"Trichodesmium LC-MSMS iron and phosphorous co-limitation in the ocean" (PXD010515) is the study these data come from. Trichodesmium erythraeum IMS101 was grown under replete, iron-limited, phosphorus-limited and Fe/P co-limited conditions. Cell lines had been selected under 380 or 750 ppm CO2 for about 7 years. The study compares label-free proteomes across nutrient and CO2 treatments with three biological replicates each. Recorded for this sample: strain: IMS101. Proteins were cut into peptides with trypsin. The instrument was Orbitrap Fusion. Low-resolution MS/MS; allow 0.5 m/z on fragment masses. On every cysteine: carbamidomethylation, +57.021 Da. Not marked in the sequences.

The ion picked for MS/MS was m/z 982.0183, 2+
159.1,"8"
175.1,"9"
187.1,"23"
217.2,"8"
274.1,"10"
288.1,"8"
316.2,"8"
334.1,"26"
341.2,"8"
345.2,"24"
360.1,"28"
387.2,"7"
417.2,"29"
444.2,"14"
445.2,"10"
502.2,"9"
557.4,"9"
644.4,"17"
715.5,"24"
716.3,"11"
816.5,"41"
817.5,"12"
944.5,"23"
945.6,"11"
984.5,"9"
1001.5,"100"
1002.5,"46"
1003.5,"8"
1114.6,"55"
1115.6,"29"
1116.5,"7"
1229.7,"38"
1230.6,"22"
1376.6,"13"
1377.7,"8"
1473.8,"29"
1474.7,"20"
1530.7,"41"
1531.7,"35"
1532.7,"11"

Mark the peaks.
y1 (175.1), y2 (274.1), y3 (345.2), y4 (444.2), y5 (557.4), y6 (644.4), y7 (715.5), y8 (816.5), y9 (944.5), y10 (1001.5), y11 (1114.6), y12 (1229.7), y13 (1376.6), y14 (1473.8), y15 (1530.7), b2 (187.1), b3 (334.1), y10-NH3 (984.5), b3-H2O (316.2), a2 (159.1), y8 M+1 (817.5), y9 M+1 (945.6), y10 M+1 (1002.5), y11 M+1 (1115.6), y12 M+1 (1230.6), y13 M+1 (1377.7), y14 M+1 (1474.7), y15 M+1 (1531.7)

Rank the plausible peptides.
  EGFVGPFDLGQTASLVAVR - confident, 99%

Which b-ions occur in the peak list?
b2 and b3.

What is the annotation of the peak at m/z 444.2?
Assignment for m/z 444.2: y4, i.e. the last 4 residues (VAVR), charge 1+.

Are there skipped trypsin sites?
No, none.